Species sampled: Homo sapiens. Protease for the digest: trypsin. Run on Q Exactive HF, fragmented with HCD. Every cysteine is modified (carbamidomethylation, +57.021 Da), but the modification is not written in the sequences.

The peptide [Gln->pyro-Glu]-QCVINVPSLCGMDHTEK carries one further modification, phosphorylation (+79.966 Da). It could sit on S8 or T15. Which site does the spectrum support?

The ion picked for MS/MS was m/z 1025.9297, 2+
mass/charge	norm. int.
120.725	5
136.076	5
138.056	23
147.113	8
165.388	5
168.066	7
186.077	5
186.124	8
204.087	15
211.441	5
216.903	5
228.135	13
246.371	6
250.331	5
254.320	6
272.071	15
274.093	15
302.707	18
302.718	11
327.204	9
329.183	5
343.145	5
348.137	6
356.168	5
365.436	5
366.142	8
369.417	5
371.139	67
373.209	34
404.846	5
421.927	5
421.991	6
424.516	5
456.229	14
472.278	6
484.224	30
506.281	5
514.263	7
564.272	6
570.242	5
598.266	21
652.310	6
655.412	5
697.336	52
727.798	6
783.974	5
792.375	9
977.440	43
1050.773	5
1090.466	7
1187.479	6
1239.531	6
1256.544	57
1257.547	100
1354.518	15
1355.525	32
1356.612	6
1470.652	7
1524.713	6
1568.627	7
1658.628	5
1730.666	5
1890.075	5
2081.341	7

Supporting ion data: y4+ at 514.263 and y9+ at 1090.466. Fit: S8, not T15. Site = S8; peptide = [Gln->pyro-Glu]-QCVINVPS[Phospho]LCGMDHTEK.

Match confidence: almost certain, 99%
Interpreted peaks: 147.113 y1+ | 272.071 b2+ | 327.204 internal VIN | 343.145 a3+ | 371.139 b3+ | 456.229 a4+ | 484.224 b4+ | 514.263 y4+ | 598.266 b5+ | 697.336 b6+ | 1090.466 y9+ | 1256.544 y11-H3PO4+ | 1354.518 y11+